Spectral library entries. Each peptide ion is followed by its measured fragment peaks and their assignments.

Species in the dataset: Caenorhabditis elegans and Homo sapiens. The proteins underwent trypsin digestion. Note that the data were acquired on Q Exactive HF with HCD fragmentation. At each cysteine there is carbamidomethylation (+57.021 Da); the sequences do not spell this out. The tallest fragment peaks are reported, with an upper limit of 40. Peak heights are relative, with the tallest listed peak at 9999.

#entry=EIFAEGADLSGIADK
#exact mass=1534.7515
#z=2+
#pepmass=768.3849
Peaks
120.081 | 3801 = imm. F
141.102 | 4548
169.097 | 9999
175.119 | 1041
183.149 | 2171
191.118 | 741
211.145 | 964
215.139 | 3322 = a2
219.113 | 831
243.134 | 1830 = b2
254.186 | 1013
282.181 | 3838
333.176 | 1088 = y3
372.194 | 1052 = b3-H2O
444.201 | 685
445.197 | 691
450.177 | 637
452.175 | 655
503.283 | 813 = y5
590.317 | 731 = y6
614.240 | 893
615.239 | 1032
714.314 | 756
715.307 | 556
732.319 | 597
818.426 | 610 = y8
860.375 | 627
861.378 | 1014
946.482 | 1633 = y10
961.425 | 702
962.431 | 1271
1075.516 | 978 = y11
1090.487 | 762
1091.480 | 927
1146.565 | 703 = y12
1251.493 | 542
1252.506 | 1710
1253.503 | 3520
1365.566 | 547
1366.592 | 1703
Chance of being right: 99%

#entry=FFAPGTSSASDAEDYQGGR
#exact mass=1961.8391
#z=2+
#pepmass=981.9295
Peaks
147.112 | 641
152.057 | 863
155.081 | 1382 = int(PG)
169.097 | 965 = int(AP)
175.119 | 1442 = y1
210.062 | 979
238.119 | 977 = int(PGT-H2O)
256.128 | 1942 = int(PGT)
267.149 | 6329 = a2
289.162 | 1774 = y3
295.144 | 5217 = b2
325.151 | 880
343.160 | 719 = int(PGTS)
366.179 | 853 = b3
412.181 | 629
417.222 | 1041 = y4
428.288 | 938
567.280 | 1700
580.286 | 4816 = y5
658.501 | 647
658.618 | 800
680.359 | 1222
695.312 | 1540 = y6
703.284 | 704
790.334 | 2910 = y16-H2O++
799.340 | 9999 = y16++
824.351 | 1052 = y7
834.858 | 1784 = y17++
895.387 | 3189 = y8
1010.414 | 1918 = y9
1045.495 | 771
1097.444 | 4433 = y10
1168.481 | 2667 = y11
1255.517 | 3419 = y12
1342.549 | 3244 = y13
1386.669 | 928
1443.589 | 1550 = y14
1500.623 | 2089 = y15
1501.592 | 780
1597.667 | 5165 = y16
Chance of being right: 99%

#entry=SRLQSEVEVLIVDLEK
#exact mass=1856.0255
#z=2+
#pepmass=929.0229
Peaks
129.102 | 4168 = y1-H2O
130.086 | 3147 = y1-NH3
136.076 | 1641
147.076 | 1951
147.113 | 6657 = y1
201.123 | 1663 = int(EV-CO)
215.139 | 2433 = int(LE-CO)
226.119 | 2388
227.115 | 1542 = b2-NH3
229.119 | 1942 = int(EV)
240.134 | 2000
243.134 | 1825 = int(LE)
258.145 | 5799 = y2-H2O
276.155 | 5018 = y2
315.167 | 2013
328.187 | 3326 = int(VEV)
355.162 | 2329
389.240 | 5457 = y3
441.270 | 1464 = int(VEVL)
465.239 | 3234 = b8++
504.267 | 5115 = y4
514.773 | 6336 = b9++
543.332 | 1575
571.316 | 4839 = b10++
603.337 | 3734 = y5
627.857 | 1734 = b11++
701.354 | 1587 = b6
716.422 | 1524 = y6
1028.540 | 8289 = b9
1113.637 | 1716
1141.623 | 9999 = b10
1226.705 | 2584 = a11
1254.717 | 4563 = b11
1255.747 | 1858
1325.778 | 1710
1353.795 | 2359
1468.802 | 9520 = b13
1581.880 | 1610 = b14
1710.944 | 2381 = b15
1711.918 | 1713
Chance of being right: 99%

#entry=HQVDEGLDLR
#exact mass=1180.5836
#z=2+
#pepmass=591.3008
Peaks
84.045 | 696 = imm. E-H2O
84.082 | 906
86.097 | 3425 = imm. L/I
101.071 | 1083 = imm. Q
102.056 | 998 = imm. E
110.072 | 9999 = imm. H
112.051 | 684
120.081 | 773
129.103 | 1379
130.087 | 837
136.076 | 1649
143.118 | 5170 = int(GL-CO)
147.113 | 1745
152.057 | 854
155.093 | 3061
171.113 | 3444 = int(GL)
175.119 | 2336 = y1
183.113 | 675
187.144 | 840
189.087 | 816
200.140 | 991
204.135 | 795
217.081 | 1609
249.098 | 2807 = b2-NH3
266.125 | 3862 = b2
288.203 | 9794 = y2
301.187 | 5444
347.182 | 829 = b3-H2O
365.192 | 660 = b3
372.225 | 1021
542.333 | 1075
573.339 | 1131 = y5
573.783 | 986
702.382 | 1578 = y6
728.393 | 1295
799.433 | 2195
817.408 | 1522 = y7
894.392 | 737 = b8
916.475 | 3430 = y8
1044.534 | 1706 = y9
Chance of being right: 99%

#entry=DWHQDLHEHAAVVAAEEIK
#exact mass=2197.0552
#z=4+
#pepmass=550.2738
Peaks
185.165 | 1479
201.088 | 3835 = int(AE)
201.123 | 3474
209.104 | 1874 = int(HA)
215.139 | 7402 = int(EI-CO)
243.134 | 4340 = int(EI)
259.093 | 2136 = int(EE)
260.197 | 4316 = y2
272.125 | 1489 = int(AAE)
274.119 | 1282 = a2
330.129 | 2319 = int(AEE)
348.166 | 1284
366.177 | 3630
371.233 | 1629 = y3-H2O
401.166 | 3213 = int(AAEE)
436.754 | 9999
437.214 | 1949
439.172 | 2088 = b3
449.203 | 1793
484.721 | 1765
494.250 | 2251
518.285 | 2152 = y4
520.237 | 2431
528.763 | 1323
537.769 | 1229
584.283 | 1341
585.756 | 4018
589.319 | 4384 = y5
599.756 | 7680 = b9++
621.275 | 1776
635.274 | 7592 = b10++
660.357 | 6738 = y6
664.406 | 2450
670.792 | 7709 = b11++
720.328 | 1880 = b12++
735.441 | 5537
759.426 | 2300 = y7
872.507 | 1415
890.438 | 1229
1061.452 | 1660 = b8
Chance of being right: 99%

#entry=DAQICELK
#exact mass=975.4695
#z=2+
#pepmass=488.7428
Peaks
70.066 | 1677
72.082 | 3432
84.045 | 1034 = imm. E-H2O
84.081 | 1843 = imm. K-NH3
86.097 | 9999 = imm. L/I
88.040 | 1555 = a1
101.072 | 2944 = imm. Q
102.056 | 779 = imm. E
110.072 | 968
120.081 | 1564
129.066 | 677
129.103 | 2169 = y1-H2O
130.086 | 1390 = y1-NH3
133.043 | 643 = imm. C(cam)
136.076 | 903
141.066 | 1077
143.118 | 881
147.113 | 2734 = y1
157.133 | 682
159.077 | 6635 = a2
175.119 | 1852
187.071 | 3764 = b2
197.128 | 1164
201.123 | 1141
204.098 | 864
213.034 | 1520
214.119 | 1446
215.140 | 697
246.157 | 2242
260.197 | 2134 = y2
262.140 | 870
290.080 | 1498 = int(CE)
315.130 | 682 = b3
385.154 | 1043 = int(ICE-H2O)
386.704 | 890 = y6-H2O++
403.164 | 1143 = int(ICE)
549.272 | 2624 = y4
662.362 | 2031
773.383 | 1058 = y6-NH3
790.412 | 901 = y6
Chance of being right: 99%